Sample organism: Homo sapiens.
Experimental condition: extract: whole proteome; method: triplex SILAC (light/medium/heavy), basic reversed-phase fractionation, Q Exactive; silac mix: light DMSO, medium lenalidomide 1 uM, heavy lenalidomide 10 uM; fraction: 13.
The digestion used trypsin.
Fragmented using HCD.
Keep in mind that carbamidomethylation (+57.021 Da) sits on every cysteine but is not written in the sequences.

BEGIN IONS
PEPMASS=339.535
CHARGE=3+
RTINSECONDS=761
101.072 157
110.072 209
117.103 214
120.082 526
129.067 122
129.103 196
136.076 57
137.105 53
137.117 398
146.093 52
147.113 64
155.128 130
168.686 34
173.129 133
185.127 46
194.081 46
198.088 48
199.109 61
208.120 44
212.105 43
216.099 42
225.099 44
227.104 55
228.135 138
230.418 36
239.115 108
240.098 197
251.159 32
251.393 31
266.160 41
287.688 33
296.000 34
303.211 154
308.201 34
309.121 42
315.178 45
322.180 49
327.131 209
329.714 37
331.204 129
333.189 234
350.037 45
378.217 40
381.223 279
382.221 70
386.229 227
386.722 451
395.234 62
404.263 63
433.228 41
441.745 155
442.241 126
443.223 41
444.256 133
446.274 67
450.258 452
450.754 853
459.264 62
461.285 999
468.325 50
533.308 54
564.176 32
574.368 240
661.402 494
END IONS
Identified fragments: 147.113 -> y1 +K | 303.211 -> y2 +R | 404.263 -> y3 +T | 461.285 -> y4 +G | 574.368 -> y5 +L | 287.688 -> y5²⁺ | 661.402 -> y6 +S | 331.204 -> y6²⁺ | 395.234 -> y7²⁺ +Q | 459.264 -> y8²⁺ +Q | 228.135 -> b2 +VQ | 443.223 -> b4 +QS | 129.103 -> y1-H2O | 444.256 -> y4-NH3 | 386.229 -> y7-H2O²⁺ | 386.722 -> y7-NH3²⁺ | 450.258 -> y8-H2O²⁺ | 450.754 -> y8-NH3²⁺ | 198.088 -> internal QS-H2O | 216.099 -> internal QS | 315.178 -> internal GTR | 101.072 -> immonium Q
Best candidate: VQQSLGTRK
Reliability: near certain
Modified residues: none | Share of listed intensity explained: 54% | Measured neutral mass: 1015.583 Da